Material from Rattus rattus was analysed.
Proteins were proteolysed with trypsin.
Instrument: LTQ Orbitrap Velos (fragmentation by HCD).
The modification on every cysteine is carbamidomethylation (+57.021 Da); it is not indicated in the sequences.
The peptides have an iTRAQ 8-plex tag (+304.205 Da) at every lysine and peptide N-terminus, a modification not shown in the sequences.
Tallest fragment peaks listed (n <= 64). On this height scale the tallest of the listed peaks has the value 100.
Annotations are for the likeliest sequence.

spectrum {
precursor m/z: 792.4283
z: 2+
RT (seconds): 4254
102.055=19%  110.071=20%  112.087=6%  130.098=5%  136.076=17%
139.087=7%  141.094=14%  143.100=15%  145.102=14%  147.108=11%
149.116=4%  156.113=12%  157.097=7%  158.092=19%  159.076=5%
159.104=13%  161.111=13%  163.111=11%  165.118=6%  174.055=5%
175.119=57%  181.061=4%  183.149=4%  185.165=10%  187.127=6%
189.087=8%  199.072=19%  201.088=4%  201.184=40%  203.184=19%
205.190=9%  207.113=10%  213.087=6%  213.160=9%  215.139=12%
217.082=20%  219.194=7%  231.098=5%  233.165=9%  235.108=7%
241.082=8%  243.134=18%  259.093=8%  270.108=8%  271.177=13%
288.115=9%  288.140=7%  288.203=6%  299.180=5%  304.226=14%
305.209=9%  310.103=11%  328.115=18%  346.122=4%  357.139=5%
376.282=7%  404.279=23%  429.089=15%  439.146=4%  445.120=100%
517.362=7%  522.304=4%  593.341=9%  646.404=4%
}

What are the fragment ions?
175.119 -> y1, 288.203 -> y2, 522.304 -> y4, 593.341 -> y5, 404.279 -> b1, 517.362 -> b2, 646.404 -> b3, 158.092 -> y1-NH3, 271.177 -> y2-NH3, 376.282 -> a1, 102.055 -> imm(E), 112.087 -> imm(R-NH3), 305.209 -> intact tag

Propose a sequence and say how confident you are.
- VLEESEASFLR (0.99)

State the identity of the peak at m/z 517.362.
At m/z 517.362: b2, corresponding to the first 2 residues (VL), charge 1+.

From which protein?
Traf3 interacting protein 2 (Traf3ip2, A0A8I5ZS21, Rattus norvegicus), residues 74 to 84.

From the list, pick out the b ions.
b1, b2 and b3.